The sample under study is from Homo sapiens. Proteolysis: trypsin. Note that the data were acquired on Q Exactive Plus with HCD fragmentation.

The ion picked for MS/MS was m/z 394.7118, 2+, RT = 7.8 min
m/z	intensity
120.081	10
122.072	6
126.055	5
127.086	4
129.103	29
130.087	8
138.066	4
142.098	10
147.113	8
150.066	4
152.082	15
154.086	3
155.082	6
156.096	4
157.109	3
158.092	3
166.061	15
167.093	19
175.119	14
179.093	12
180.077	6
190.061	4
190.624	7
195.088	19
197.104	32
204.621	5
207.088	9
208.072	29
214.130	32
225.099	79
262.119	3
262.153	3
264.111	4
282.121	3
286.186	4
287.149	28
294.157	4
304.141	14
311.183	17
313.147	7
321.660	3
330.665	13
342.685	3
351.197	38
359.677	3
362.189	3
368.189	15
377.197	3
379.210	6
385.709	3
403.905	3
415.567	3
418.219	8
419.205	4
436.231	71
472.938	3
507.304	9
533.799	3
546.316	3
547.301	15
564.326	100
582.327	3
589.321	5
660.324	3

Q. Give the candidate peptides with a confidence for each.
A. SHGGFRK
Conf.: 95%

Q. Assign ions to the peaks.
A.
| m/z | ion |
|---|---|
| 120.081 | imm(F) |
| 129.103 | y1-H2O |
| 130.087 | y1-NH3 |
| 147.113 | y1 |
| 167.093 | int HG-CO |
| 195.088 | int HG |
| 197.104 | a2 |
| 207.088 | b2-H2O |
| 225.099 | b2 |
| 262.119 | int GGF |
| 264.111 | b3-H2O |
| 282.121 | b3 |
| 286.186 | y2-NH3 |
| 313.147 | b6-NH3^2+ |
| 321.660 | b6^2+ |
| 342.685 | y6-NH3^2+ |
| 351.197 | y6^2+ |
| 385.709 | prec-H2O^2+ |
| 418.219 | int GGFR |
| 507.304 | y4 |
| 547.301 | y5-NH3 |
| 564.326 | y5 |

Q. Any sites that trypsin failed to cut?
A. 1 (after R6).

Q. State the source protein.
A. Interleukin enhancer-binding factor 2 (ILF2, Q12905), residues 322 to 328.